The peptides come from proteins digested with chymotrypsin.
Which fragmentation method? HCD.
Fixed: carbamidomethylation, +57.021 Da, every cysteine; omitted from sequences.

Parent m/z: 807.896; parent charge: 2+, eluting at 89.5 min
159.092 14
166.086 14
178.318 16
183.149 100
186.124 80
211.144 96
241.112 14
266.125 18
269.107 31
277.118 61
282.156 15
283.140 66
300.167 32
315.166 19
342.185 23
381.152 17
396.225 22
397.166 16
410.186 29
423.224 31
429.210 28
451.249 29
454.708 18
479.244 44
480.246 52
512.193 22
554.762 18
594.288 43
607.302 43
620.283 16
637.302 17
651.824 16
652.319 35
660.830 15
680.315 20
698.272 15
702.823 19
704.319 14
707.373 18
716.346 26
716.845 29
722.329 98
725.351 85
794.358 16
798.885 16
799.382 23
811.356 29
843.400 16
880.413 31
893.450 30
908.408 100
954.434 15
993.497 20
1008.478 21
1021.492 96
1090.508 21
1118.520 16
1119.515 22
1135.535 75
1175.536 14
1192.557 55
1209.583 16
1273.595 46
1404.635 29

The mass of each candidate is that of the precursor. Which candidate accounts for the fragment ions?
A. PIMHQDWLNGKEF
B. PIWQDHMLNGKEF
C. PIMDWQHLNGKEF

Candidate A. Matched b and y ions: 23 for A, 16 for B and 18 for C.

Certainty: 0.90
Annotated peaks: 159.092 W immonium; 166.086 y1; 183.149 a2; 186.124 internal GK; 211.144 b2; 241.112 internal MH-CO; 266.125 internal HQ; 269.107 internal MH; 277.118 y2-H2O; 300.167 internal NGK; 315.166 internal GKE; 342.185 b3; 381.152 internal HQD; 397.166 internal MHQ; 423.224 y3; 429.210 internal NGKE; 451.249 a4; 454.708 b7^2; 479.244 b4; 480.246 y4; 512.193 internal MHQD; 594.288 y5; 607.302 b5; 637.302 y10^2; 651.824 b11-H2O^2; 652.319 b11-NH3^2; 660.830 b11^2; 702.823 y11^2; 704.319 b6-H2O; 707.373 y6; 716.346 b12-H2O^2; 716.845 b12-NH3^2; 722.329 b6; 725.351 b12^2; 798.885 precursor-H2O^2; 799.382 precursor-NH3^2; 880.413 a7; 893.450 y7; 908.408 b7; 993.497 a8; 1008.478 y8; 1021.492 b8; 1119.515 y9-NH3; 1135.535 b9; 1175.536 b10-NH3; 1192.557 b10; 1273.595 y10; 1404.635 y11